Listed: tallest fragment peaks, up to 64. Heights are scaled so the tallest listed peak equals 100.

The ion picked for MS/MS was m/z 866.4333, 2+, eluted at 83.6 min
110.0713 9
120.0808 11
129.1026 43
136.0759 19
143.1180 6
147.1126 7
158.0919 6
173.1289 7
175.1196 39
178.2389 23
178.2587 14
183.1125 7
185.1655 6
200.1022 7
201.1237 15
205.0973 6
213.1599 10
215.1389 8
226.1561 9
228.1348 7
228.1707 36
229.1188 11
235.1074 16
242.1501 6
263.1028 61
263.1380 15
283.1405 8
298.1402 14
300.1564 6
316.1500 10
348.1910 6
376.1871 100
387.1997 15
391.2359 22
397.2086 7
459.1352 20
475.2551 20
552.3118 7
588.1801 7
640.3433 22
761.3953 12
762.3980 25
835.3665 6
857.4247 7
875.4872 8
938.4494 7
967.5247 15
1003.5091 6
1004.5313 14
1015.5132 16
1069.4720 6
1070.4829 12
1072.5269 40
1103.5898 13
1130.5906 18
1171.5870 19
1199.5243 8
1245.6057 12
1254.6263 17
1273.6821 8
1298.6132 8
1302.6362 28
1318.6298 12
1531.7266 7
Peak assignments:
175.1196	y1
387.1997	y3
640.3433	y6
1015.5132	y9
1072.5269	y10
1171.5870	y11
1318.6298	y12
200.1022	b2
158.0919	y1-NH3
1254.6263	y12-CH4SO
283.1405	b3-H2O
397.2086	b4-NH3
857.4247	precursor-H2O²⁺
120.0808	immonium F
Proposed peptide: QATIM[Oxidation]VGPFMPGVPDR [0.99]
Modified residues: oxidation on M5 | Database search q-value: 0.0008 | Order not fixed by the main ion series: Q1-A2, T3-I4, P8-M10, P11-V13, P14-D15

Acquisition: The sample was prepared from Moorella thermoacetica ATCC 39073. Recorded for this sample: strain: ATCC 39073. The peptides result from digestion with trypsin. Run on Orbitrap Fusion Lumos, fragmented with HCD.